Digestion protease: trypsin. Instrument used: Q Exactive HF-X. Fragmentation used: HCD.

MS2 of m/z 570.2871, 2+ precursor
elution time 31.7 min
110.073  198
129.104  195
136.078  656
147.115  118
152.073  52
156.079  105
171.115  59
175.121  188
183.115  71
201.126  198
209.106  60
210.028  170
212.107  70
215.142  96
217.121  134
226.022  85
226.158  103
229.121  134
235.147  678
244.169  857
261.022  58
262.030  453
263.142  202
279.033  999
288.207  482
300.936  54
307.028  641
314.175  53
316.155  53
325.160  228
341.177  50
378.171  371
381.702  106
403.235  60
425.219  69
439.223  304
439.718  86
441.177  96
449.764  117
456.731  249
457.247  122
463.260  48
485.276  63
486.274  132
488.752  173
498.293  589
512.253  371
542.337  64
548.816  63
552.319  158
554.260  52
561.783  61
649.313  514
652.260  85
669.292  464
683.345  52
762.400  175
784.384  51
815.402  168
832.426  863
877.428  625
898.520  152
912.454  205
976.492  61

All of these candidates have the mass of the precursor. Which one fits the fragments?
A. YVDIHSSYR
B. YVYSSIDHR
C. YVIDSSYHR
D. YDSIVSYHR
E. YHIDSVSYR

A, YVDIHSSYR. Matches (b and y ions) = 12 for A, 5 for B, 7 for C, 3 for D and 4 for E.

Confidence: 0.99
Annotated peaks: 235.147 = a2+, 136.078 = Y immonium, 877.428 = y7+, 649.313 = y5+, 378.171 = b3+, 512.253 = y4+, 325.160 = y5++, 263.142 = b2+, 110.073 = H immonium, 175.121 = y1+, 762.400 = y6+, 488.752 = y8++, 381.702 = y6++, 425.219 = y3+, 976.492 = y8+, 316.155 = y5-H2O++